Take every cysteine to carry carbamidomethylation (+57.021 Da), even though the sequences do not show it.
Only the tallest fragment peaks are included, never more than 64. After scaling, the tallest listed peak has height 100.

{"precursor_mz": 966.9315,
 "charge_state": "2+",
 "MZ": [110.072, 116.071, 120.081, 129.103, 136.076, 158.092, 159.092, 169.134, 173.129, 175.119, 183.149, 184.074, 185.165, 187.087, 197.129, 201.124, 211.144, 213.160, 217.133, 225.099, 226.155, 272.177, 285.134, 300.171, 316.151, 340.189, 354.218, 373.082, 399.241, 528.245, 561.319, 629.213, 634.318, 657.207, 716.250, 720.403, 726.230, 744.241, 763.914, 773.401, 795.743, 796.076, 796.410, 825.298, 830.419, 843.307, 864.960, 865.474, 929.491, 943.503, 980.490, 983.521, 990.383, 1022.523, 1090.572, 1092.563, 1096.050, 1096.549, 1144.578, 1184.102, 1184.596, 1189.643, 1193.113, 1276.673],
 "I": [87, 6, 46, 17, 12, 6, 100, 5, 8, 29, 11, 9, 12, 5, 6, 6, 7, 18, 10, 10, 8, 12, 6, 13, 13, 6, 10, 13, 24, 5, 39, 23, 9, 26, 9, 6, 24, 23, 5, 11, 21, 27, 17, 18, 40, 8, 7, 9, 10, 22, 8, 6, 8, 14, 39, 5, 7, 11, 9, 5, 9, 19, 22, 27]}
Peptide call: CN[-17.0265]DFHSVFLGPDMAALR
Probability correct: 0.75
Measured neutral mass: 1931.848 Da
Ion assignments:
mz,ion
110.072,imm H
120.081,imm F
158.092,y1-NH3
175.119,y1
225.099,internal-HS
285.134,internal-FH
373.082,b3
561.319,y5
629.213,a5
657.207,b5
716.250,a6
726.230,b6-H2O
744.241,b6
773.401,y7
825.298,b7-H2O
830.419,y8
843.307,b7
943.503,y9
990.383,b8
1090.572,y10
1189.643,y11
1276.673,y12

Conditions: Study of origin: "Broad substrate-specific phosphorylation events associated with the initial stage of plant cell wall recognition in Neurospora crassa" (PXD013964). The material is from Neurospora crassa. Recorded for this sample: strain: FGSC 2489; genotype: wild type; medium: Vogel's salts, pre-grown on 2% sucrose; treatment: D-galacturonic acid + L-rhamnose; dose: 1 mM each; time: 2 minute. Digest: trypsin. What were the spectra measured on? Q Exactive.